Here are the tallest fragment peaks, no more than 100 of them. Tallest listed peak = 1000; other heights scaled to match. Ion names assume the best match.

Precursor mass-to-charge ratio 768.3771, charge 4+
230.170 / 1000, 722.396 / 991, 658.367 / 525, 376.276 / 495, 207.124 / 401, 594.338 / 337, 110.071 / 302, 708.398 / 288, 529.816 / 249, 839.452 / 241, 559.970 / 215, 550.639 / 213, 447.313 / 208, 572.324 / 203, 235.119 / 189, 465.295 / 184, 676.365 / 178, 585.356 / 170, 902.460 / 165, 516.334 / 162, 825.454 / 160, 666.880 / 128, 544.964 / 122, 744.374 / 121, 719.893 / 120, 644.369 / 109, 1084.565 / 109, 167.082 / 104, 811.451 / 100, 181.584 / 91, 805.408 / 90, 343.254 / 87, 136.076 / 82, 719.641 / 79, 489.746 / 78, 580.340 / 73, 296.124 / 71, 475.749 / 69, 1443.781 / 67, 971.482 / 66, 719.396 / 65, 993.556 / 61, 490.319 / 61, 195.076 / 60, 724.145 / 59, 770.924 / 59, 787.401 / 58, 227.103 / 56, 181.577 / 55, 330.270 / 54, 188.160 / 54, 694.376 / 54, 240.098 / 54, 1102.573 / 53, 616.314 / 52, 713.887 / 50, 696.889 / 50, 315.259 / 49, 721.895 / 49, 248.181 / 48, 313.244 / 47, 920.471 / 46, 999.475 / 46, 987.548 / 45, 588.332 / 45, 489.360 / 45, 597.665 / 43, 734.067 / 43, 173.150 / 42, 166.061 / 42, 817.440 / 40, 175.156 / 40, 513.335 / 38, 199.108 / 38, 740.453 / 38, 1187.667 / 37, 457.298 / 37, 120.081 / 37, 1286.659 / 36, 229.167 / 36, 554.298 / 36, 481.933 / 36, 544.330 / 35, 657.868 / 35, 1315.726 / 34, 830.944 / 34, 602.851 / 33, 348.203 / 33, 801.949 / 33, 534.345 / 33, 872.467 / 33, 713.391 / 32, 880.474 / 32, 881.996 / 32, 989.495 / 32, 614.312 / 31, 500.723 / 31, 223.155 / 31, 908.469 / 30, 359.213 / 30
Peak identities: 376.276: y1; 447.313: y2; 614.312: y3; 500.723: y6++; 343.254: b1; 457.298: b2; 572.324: b3; 465.295: b4++; 529.816: b5++; 1187.667: b6; 594.338: b6++; 1315.726: b7; 658.367: b7++; 1443.781: b8; 722.396: b8++; 770.924: b9++; 839.452: b10++; 559.970: b10+++; 597.665: b11+++; 1084.565: b14++; 516.334: y3-H3PO4; 676.365: y4-H3PO4; 805.408: y5-H3PO4; 902.460: y6-H3PO4; 713.391: b8-H2O++; 713.887: b8-NH3++; 830.944: b10-NH3++; 315.259: a1; 544.330: a3; 199.108: internal PE-CO; 207.124: internal PH-CO; 227.103: internal PE; 235.119: internal PH; 348.203: internal PHI; 110.071: Imm-H; 230.170: intact tag
Proposed peptide: [+229.1629]-INDK[+229.1629]EEQQPHILS[+79.9663]PEC[+57.0215]S[+79.9663]AK[+229.1629] [confident]
Molecular formula: C117[13C]12H213N30[15N]3O46P2S | Calculated monoisotopic mass: 3069.4852 Da | Precursor error: -1.9 ppm

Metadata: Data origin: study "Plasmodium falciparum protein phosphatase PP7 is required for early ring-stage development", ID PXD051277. Origin (species): Plasmodium falciparum 3D7. For digestion, trypsin was used. Acquisition: HCD on Orbitrap Eclipse.